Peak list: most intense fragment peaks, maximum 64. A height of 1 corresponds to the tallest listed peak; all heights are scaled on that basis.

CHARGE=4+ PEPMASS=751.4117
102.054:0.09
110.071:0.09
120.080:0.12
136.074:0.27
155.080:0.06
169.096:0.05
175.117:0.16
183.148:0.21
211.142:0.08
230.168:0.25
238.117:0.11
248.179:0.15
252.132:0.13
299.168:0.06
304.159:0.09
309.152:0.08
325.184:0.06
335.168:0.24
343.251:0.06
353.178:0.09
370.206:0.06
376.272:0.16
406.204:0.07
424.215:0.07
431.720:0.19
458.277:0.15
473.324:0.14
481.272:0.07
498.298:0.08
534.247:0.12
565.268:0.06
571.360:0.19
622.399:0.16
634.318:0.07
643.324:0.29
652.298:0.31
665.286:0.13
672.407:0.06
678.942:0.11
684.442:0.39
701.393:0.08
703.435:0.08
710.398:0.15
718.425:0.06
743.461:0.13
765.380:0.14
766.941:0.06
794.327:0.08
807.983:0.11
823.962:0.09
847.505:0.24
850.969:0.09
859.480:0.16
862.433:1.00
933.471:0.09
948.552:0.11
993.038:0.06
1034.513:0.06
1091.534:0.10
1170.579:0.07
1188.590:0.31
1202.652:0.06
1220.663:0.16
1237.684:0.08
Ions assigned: 175.117 = y1 +R | 304.159 = y2 +E | 565.268 = y4 +FN | 652.298 = y5 +S | 765.380 = y6 +I | 862.433 = y7 +P | 431.720 = y7²⁺ | 933.471 = y8 +A | 1034.513 = y9 +T | 1091.534 = y10 +G | 1188.590 = y11 +P | 643.324 = y12²⁺ +P | 710.398 = b11²⁺ | 766.941 = b12²⁺ +L | 823.962 = b13²⁺ +N | 859.480 = b14²⁺ +A | 1170.579 = y11-H2O | 634.318 = y12-H2O²⁺ | 850.969 = b14-NH3²⁺ | 155.080 = int. PG | 169.096 = int. AP | 183.148 = int. PI-CO | 211.142 = int. PI | 252.132 = int. PPG | 299.168 = int. ALN | 353.178 = int. PPGT | 370.206 = int. ALNA | 424.215 = int. PPGTA | 102.054 = Imm-E | 120.080 = Imm-F | 136.074 = Imm-Y | 230.168 = whole tag
Possible sequences:
1. IDILYTGSQK[TMT6plex]ALNAPPGTAPISFNER (secure)
Elemental formula: C132[13C]4H217N34[15N]O41 | Calculated monoisotopic mass: 3001.6076 Da | Explained intensity: 57% | Protein match: Alanine--glyoxylate aminotransferase (agxtb, Q6PHK4)

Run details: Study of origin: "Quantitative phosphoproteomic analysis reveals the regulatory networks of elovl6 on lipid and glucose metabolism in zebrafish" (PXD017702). Origin (species): Danio rerio. Sample details: material: liver; extract: IMAC phosphopeptide enrichment; tmt mix: wild type and elovl6 knockout livers. Peptides were generated by digestion with trypsin. The measurements used Q Exactive Plus as the mass spectrometer and HCD for fragmentation.